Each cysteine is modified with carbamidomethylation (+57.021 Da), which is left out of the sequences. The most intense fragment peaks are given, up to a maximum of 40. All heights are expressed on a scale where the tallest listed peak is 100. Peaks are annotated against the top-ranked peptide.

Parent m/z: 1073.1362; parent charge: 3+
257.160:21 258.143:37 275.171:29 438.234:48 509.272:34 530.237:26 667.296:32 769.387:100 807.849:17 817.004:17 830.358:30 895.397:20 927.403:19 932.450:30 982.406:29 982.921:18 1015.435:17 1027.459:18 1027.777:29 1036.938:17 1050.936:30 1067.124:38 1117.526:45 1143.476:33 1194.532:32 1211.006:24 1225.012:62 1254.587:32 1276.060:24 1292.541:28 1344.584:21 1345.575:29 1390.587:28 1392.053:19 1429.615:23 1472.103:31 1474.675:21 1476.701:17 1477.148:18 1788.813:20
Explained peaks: 275.171 -> y2, 438.234 -> y3, 509.272 -> y4, 769.387 -> y6, 932.450 -> y7, 1117.526 -> y9, 1254.587 -> y10, 1474.675 -> y12, 1788.813 -> y15, 1194.532 -> y21^2, 1276.060 -> y22^2, 1344.584 -> y23^2, 530.237 -> b5, 667.296 -> b6, 830.358 -> b7, 1015.435 -> b9, 1292.541 -> b12, 1429.615 -> b13, 807.849 -> b15^2, 982.406 -> b18^2, 1050.936 -> b19^2, 1143.476 -> b21^2, 1225.012 -> b22^2, 1390.587 -> b25^2, 1472.103 -> b26^2, 257.160 -> y2-H2O, 258.143 -> y2-NH3, 1067.124 -> p-H2O^3
Plausible peptides:
  HGATYHYGQGGYHGQEGYHGQYPYAYQK - 99%
PTMs: none
Molecular formula: C147H189N41O43
Monoisotopic mass: 3216.3863 Da
Matched intensity: 79%
Cleavages seen: 15 of 27
Neutral mass: 3216.387 Da

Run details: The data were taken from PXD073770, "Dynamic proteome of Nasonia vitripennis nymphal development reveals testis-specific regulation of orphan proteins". The biological source of the sample is Nasonia vitripennis. The proteins had been digested by trypsin. These spectra were measured on Q Exactive HF.